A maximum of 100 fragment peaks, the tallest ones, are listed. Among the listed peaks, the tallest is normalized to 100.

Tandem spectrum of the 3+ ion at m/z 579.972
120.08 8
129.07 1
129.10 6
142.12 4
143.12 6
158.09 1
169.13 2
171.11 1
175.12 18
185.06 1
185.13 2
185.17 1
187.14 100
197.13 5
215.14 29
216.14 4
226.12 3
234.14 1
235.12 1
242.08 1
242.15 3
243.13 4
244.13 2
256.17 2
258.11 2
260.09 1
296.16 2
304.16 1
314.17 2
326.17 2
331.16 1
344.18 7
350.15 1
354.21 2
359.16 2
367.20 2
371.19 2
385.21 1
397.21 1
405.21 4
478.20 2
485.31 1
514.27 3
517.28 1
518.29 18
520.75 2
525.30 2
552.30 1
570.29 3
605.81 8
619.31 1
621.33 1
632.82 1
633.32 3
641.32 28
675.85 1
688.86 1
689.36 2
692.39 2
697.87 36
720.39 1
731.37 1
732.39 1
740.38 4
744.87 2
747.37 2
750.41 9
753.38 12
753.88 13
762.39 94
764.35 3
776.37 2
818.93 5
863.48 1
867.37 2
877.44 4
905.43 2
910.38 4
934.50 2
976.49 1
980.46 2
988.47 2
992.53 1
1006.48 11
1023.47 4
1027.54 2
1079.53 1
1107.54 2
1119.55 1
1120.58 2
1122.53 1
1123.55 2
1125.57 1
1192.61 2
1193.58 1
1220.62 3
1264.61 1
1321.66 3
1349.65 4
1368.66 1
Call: no reliable match
Precursor neutral mass: 1736.894 Da

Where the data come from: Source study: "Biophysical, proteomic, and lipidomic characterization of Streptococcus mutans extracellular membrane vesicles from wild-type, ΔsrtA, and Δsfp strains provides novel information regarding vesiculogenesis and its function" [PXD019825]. The biological material was derived from Streptococcus mutans serotype C. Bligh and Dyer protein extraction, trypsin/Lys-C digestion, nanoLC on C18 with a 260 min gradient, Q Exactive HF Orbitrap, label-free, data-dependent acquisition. Experimental condition: material: cytoplasmic membrane; medium: Terleckyj defined medium; genotype: srtA deletion. Proteins were subjected to digestion with trypsin. Run on Q Exactive HF.